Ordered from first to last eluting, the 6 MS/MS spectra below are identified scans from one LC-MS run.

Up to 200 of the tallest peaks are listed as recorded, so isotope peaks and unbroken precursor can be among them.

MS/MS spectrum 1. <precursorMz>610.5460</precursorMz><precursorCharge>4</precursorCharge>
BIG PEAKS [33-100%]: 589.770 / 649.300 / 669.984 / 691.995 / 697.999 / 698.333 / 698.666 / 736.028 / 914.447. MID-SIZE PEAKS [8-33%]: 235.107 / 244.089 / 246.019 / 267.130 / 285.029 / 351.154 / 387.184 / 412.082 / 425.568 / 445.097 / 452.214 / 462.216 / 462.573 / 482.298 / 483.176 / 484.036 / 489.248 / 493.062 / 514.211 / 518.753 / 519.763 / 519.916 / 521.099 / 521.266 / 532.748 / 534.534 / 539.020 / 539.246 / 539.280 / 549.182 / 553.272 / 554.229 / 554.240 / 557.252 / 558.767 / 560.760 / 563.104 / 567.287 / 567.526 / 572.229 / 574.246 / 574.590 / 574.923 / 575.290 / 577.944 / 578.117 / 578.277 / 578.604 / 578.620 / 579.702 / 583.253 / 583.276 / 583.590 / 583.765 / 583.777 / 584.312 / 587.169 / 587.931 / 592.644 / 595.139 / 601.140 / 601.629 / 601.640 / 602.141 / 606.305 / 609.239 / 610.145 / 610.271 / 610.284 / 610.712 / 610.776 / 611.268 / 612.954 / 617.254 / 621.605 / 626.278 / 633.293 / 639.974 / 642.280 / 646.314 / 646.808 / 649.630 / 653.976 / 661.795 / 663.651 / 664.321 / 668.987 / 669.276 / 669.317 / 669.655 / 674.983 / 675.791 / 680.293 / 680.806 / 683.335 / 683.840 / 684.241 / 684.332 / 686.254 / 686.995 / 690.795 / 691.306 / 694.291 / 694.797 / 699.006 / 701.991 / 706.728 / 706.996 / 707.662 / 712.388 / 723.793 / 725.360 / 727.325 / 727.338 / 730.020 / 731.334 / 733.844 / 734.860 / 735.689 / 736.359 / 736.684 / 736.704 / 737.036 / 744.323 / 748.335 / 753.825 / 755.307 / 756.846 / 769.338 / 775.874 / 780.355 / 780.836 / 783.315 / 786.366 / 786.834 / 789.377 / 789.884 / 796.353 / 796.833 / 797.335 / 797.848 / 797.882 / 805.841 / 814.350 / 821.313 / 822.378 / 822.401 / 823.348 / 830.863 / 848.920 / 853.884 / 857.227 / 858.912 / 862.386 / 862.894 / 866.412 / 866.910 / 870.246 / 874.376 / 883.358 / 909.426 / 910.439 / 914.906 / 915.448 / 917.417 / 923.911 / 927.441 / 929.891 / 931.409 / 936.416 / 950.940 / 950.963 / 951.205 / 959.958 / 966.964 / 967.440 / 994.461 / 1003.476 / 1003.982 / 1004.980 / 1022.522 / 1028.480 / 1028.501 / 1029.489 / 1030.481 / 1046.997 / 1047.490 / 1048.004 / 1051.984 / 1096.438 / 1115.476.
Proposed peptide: SFISSSVHQTSLHNSDTEHVVK
How sure: confident
Modified residues: none; Mass error: -11.4 ppm; Matched intensity: 29%; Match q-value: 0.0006
Matched peaks: 482.298 is y4; 712.388 is y6; 914.447 is y8; 1028.501 is y9; 583.276 is y10++; 683.335 is y12++; 733.844 is y13++; 797.882 is y14++; 866.412 is y15++; 577.944 is y15+++; 639.974 is y17+++; 668.987 is y18+++; 697.999 is y19+++; 735.689 is y20+++; 235.107 is b2; 914.906 is b17++; 789.377 is y14-NH3++; 950.963 is y17-NH3++; 994.461 is y18-NH3++; 483.176 is int DTEH; 578.277 is y15+++ iso1; 669.317 is y18+++ iso1; 669.655 is y18+++ iso2; 669.984 is y18+++ iso3; 683.840 is y12++ iso1; 698.333 is y19+++ iso1; 698.666 is y19+++ iso2; 699.006 is y19+++ iso3; 736.028 is y20+++ iso1; 736.359 is y20+++ iso2; 789.884 is y14-NH3++ iso1; 866.910 is y15++ iso1; 915.448 is y8 iso1

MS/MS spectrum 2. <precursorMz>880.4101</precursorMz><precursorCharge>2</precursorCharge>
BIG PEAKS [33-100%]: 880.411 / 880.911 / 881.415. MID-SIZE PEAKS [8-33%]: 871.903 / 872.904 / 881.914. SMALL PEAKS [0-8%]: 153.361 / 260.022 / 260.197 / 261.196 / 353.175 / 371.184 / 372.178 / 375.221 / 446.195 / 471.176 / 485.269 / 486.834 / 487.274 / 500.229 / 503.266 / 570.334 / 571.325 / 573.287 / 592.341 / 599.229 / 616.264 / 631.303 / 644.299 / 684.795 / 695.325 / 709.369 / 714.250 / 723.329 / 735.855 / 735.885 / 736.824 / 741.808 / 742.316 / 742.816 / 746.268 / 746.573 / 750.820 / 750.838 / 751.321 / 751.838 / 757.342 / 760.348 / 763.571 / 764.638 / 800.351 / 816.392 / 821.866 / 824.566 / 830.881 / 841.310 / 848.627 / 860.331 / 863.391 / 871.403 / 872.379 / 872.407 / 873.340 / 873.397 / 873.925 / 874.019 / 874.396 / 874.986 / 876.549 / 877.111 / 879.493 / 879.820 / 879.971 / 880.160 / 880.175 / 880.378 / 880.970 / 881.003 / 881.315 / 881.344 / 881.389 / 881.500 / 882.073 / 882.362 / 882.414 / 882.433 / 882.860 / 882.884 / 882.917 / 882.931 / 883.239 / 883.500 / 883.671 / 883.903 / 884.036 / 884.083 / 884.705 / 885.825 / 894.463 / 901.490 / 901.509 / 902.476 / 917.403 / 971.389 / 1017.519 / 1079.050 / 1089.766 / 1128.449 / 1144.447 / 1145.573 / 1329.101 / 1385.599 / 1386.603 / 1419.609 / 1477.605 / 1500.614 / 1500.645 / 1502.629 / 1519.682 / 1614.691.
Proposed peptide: QIEEDEDREIQDIK
How sure: confident
Modified residues: none; Mass error: -12.2 ppm; Matched intensity: 61%; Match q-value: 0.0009
Matched peaks: 260.197 is y2; 375.221 is y3; 901.509 is y7; 1145.573 is y9; 573.287 is y9++; 695.325 is y11++; 816.392 is y13++; 371.184 is b3; 500.229 is b4; 1144.447 is b9; 1385.599 is b11; 1500.645 is b12; 750.820 is b12++; 485.269 is y4-H2O; 883.500 is y7-H2O; 750.838 is y12-H2O++; 751.321 is y12-NH3++; 353.175 is b3-H2O; 841.310 is b7-H2O; 684.795 is b11-NH3++; 741.808 is b12-H2O++; 871.403 is p-H2O++; 871.903 is p-NH3++; 880.411 is p++; 742.316 is b12-H2O++ iso1; 742.816 is b12-H2O++ iso2; 872.407 is p-NH3++ iso1; 872.904 is p-NH3++ iso2; 880.911 is p++ iso1; 1386.603 is b11 iso1

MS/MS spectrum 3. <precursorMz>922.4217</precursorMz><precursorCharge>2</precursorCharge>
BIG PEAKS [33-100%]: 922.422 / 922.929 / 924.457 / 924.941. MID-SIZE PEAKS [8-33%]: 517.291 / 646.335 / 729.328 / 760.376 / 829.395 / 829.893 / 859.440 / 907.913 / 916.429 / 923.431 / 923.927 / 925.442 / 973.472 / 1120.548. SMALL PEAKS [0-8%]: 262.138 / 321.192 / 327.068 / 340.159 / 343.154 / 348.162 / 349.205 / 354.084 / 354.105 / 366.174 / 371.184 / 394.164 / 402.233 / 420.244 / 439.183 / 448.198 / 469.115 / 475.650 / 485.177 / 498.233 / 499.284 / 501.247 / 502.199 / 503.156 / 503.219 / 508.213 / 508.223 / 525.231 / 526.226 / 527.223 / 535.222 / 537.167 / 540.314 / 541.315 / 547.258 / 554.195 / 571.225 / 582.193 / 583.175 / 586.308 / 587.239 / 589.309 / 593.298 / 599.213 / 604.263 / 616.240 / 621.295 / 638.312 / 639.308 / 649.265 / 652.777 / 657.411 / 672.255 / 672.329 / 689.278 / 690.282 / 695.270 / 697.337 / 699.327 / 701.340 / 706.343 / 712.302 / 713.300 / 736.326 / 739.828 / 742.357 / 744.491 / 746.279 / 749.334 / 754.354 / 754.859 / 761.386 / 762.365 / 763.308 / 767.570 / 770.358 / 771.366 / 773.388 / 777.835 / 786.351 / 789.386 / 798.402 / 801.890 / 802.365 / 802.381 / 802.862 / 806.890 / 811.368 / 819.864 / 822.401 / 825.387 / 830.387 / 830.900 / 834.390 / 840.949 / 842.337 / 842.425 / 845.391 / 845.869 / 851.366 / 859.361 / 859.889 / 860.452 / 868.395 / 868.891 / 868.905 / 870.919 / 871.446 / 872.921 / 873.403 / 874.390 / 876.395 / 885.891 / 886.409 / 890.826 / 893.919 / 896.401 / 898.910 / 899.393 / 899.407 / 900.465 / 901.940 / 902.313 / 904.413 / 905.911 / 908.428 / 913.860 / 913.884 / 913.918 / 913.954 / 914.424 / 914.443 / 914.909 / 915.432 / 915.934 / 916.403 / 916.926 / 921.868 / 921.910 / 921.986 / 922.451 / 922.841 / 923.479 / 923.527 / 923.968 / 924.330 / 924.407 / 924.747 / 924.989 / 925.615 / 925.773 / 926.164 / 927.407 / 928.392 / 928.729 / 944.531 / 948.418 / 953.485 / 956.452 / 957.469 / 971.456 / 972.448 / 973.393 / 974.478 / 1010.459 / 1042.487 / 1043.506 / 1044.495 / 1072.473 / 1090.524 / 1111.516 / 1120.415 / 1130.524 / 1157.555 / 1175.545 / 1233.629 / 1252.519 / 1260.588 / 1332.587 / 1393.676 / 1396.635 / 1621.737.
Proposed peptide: GEPQNYLAHTWVADDK
How sure: probable
Modified residues: none; Mass error: -13.5 ppm; Matched intensity: 27%; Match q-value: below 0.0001
Matched peaks: 262.138 is y2; 448.198 is y4; 547.258 is y5; 834.390 is y7; 971.456 is y8; 1042.487 is y9; 829.395 is y14++; 893.919 is y15++; 526.226 is b5; 689.278 is b6; 802.381 is b7; 873.403 is b8; 1010.459 is b9; 1111.516 is b10; 1396.635 is b12; 394.164 is b4-H2O; 508.213 is b5-H2O; 672.255 is b6-NH3; 913.918 is p-NH3++; 922.422 is p++; 690.282 is b6 iso1; 829.893 is y14++ iso1; 914.424 is p-NH3++ iso1; 922.929 is p++ iso1; 923.431 is p++ iso2; 923.927 is p++ iso3

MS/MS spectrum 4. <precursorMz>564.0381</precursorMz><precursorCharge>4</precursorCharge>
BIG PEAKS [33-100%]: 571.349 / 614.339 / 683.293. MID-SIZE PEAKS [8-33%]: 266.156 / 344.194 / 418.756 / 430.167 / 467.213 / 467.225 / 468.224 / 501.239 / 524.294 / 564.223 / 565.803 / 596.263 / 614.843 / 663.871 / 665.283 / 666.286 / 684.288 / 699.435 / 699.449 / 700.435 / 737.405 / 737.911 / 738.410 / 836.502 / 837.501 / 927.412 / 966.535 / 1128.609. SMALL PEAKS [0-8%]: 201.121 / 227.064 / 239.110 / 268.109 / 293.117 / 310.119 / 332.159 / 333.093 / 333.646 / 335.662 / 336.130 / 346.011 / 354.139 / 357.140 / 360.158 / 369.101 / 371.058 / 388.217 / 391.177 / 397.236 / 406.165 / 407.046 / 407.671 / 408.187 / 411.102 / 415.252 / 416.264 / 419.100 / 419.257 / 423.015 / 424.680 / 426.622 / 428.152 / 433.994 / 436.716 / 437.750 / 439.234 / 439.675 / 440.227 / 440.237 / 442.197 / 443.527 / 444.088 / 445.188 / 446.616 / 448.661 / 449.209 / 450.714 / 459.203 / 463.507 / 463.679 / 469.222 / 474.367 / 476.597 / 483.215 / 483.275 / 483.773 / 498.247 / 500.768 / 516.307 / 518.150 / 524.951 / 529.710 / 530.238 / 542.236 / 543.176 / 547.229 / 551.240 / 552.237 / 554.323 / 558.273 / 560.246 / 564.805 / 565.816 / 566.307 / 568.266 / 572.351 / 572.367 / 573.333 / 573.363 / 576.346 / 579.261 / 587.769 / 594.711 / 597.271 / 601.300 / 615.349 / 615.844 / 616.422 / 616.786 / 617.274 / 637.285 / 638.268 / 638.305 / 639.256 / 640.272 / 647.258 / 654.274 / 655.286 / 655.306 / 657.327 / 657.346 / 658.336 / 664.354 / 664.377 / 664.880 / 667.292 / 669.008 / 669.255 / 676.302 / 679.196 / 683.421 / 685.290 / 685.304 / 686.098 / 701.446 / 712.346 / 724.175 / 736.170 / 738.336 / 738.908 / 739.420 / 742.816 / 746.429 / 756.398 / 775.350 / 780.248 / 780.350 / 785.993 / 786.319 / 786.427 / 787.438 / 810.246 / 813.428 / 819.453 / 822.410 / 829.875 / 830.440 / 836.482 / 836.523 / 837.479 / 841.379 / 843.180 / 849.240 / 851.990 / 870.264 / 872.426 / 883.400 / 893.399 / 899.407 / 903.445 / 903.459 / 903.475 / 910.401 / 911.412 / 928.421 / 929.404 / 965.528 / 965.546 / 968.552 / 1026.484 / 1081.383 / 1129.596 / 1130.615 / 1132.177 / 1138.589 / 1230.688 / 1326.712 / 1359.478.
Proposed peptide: HTDLESPFVVYEHKPVSLR
How sure: confident
Modified residues: none; Mass error: -15.8 ppm; Matched intensity: 42%; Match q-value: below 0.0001
Matched peaks: 571.349 is y5; 699.449 is y6; 836.502 is y7; 418.756 is y7++; 965.546 is y8; 483.275 is y8++; 1128.609 is y9; 614.339 is y10++; 663.871 is y11++; 737.405 is y12++; 524.294 is y13+++; 239.110 is b2; 354.139 is b3; 467.225 is b4; 596.263 is b5; 683.293 is b6; 780.350 is b7; 927.412 is b8; 1026.484 is b9; 554.323 is y5-NH3; 336.130 is b3-H2O; 449.209 is b4-H2O; 665.283 is b6-H2O; 568.266 is a5; 201.121 is int SL; 332.159 is int SPF; 344.194 is int PFV; 430.167 is int YEH; 445.188 is int DLES; 459.203 is int TDLE; 419.257 is y7++ iso1; 483.773 is y8++ iso1; 572.351 is y5 iso1; 597.271 is b5 iso1; 614.843 is y10++ iso1; 615.349 is y10++ iso2; 664.377 is y11++ iso1; 664.880 is y11++ iso2; 666.286 is b6-H2O iso1; 667.292 is b6-H2O iso2; 737.911 is y12++ iso1; 738.410 is y12++ iso2; 738.908 is y12++ iso3; 837.501 is y7 iso1; 928.421 is b8 iso1

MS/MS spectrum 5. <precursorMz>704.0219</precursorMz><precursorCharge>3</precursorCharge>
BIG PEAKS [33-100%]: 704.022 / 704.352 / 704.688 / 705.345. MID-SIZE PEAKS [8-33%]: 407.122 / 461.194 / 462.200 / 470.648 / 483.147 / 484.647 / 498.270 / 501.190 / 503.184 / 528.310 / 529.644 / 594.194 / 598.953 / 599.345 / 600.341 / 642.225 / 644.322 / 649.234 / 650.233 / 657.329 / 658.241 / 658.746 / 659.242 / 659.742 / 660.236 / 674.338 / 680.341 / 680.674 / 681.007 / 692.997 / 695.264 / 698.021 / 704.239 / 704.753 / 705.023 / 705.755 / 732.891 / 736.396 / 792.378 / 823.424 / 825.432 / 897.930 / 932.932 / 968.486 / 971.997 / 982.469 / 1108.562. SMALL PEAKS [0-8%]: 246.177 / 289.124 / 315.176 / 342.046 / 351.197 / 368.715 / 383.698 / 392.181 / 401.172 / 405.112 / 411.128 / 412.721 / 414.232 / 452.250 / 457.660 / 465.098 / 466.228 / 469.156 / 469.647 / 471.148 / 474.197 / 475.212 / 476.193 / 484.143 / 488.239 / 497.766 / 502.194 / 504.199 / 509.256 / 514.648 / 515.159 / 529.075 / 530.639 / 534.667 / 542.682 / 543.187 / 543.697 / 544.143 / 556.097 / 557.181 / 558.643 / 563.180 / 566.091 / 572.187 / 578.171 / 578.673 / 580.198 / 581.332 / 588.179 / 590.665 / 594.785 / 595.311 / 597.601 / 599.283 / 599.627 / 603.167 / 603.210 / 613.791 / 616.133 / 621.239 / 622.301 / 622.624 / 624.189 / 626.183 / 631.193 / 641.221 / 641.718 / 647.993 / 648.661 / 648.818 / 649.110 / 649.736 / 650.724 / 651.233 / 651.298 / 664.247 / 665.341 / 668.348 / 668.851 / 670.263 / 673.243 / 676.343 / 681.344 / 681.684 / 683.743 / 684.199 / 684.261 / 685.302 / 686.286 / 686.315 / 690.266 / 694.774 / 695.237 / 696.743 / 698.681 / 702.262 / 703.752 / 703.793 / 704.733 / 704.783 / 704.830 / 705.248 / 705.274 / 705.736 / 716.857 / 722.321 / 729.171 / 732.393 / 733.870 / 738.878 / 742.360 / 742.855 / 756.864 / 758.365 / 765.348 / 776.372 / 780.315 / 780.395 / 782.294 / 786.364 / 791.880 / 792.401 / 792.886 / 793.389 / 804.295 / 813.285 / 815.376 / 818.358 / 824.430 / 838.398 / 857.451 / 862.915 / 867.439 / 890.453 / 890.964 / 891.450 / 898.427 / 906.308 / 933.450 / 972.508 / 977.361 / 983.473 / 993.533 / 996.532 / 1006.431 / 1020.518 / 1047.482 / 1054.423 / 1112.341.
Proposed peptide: APYEWKNLDGISHAPNAVK
How sure: confident
Modified residues: none; Mass error: -9.7 ppm; Matched intensity: 32%; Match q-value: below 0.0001
Matched peaks: 246.177 is y2; 528.310 is y5; 599.345 is y6; 736.396 is y7; 368.715 is y7++; 823.424 is y8; 993.533 is y10; 1108.562 is y11; 668.348 is y13++; 732.393 is y14++; 825.432 is y15++; 647.993 is y17+++; 680.341 is y18+++; 461.194 is b4; 644.322 is b11++; 791.880 is b14++; 932.932 is b17++; 982.469 is b18++; 414.232 is y4-NH3; 698.021 is p-H2O+++; 704.022 is p+++; 668.851 is y13++ iso1; 680.674 is y18+++ iso1; 681.007 is y18+++ iso2; 681.344 is y18+++ iso3; 704.352 is p+++ iso1; 704.688 is p+++ iso2; 732.891 is y14++ iso1; 824.430 is y8 iso1

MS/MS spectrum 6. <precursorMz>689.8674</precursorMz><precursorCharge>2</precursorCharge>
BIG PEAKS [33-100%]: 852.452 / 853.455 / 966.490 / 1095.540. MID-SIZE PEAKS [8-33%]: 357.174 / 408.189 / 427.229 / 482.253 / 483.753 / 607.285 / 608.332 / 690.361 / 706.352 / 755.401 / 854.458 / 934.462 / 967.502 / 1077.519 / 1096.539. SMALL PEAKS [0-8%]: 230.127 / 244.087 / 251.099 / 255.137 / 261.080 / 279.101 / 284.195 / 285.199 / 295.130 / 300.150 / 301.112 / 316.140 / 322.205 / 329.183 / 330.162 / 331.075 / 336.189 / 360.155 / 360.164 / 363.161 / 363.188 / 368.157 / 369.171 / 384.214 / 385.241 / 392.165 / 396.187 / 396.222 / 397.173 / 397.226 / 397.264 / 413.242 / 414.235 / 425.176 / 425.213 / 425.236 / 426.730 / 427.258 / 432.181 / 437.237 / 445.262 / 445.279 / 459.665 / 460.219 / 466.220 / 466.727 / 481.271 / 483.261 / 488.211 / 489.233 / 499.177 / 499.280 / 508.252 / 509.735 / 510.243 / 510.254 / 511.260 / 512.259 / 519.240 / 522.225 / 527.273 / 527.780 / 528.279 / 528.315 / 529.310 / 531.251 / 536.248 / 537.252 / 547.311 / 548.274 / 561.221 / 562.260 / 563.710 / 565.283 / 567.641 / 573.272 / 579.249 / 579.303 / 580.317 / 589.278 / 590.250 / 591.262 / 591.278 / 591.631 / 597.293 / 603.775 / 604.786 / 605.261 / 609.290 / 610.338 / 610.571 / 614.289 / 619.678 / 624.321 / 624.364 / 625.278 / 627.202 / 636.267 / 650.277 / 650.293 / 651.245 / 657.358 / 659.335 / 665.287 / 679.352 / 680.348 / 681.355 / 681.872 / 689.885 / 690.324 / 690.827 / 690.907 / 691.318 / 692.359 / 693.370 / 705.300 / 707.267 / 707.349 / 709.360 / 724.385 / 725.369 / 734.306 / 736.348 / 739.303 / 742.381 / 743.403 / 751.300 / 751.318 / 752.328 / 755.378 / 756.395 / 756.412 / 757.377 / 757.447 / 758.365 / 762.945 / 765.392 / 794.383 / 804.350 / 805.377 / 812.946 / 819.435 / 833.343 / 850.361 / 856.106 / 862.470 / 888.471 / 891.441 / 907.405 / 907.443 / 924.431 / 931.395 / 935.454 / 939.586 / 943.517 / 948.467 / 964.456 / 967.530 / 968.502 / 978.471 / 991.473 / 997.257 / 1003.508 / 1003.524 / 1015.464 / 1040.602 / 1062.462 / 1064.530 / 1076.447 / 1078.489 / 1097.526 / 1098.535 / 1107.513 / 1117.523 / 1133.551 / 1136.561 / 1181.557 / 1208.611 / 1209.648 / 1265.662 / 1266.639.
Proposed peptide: LGIENPFYQAVK
How sure: confident
Modified residues: none; Mass error: -6.5 ppm; Matched intensity: 44%; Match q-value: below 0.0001
Matched peaks: 445.279 is y4; 608.332 is y5; 755.401 is y6; 852.452 is y7; 426.730 is y7++; 966.490 is y8; 483.753 is y8++; 1095.540 is y9; 548.274 is y9++; 1208.611 is y10; 1265.662 is y11; 284.195 is b3; 413.242 is b4; 527.273 is b5; 624.321 is b6; 934.462 is b8; 1133.551 is b10; 1077.519 is y9-H2O; 1078.489 is y9-NH3; 510.254 is b5-NH3; 385.241 is a4; 499.280 is a5; 681.355 is p-NH3++; 300.150 is int GIE; 357.174 is int IEN; 363.161 is int YQA; 408.189 is int PFY; 488.211 is int ENPF; 536.248 is int PFYQ; 607.285 is int PFYQA; 706.352 is int PFYQAV; 511.260 is b5-NH3 iso1; 528.279 is b5 iso1; 537.252 is int PFYQ iso1; 707.349 is int PFYQAV iso1; 756.412 is y6 iso1; 853.455 is y7 iso1; 854.458 is y7 iso2; 1096.539 is y9 iso1

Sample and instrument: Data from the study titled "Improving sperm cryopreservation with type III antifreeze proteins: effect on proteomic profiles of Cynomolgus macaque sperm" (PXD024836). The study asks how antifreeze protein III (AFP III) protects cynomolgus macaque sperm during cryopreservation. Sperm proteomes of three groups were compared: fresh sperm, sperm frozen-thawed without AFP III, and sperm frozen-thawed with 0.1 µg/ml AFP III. The sample: organism: Macaca fascicularis; material: sperm. Enzymatic digestion was performed using trypsin. The mass spectrometer was timsTOF Pro.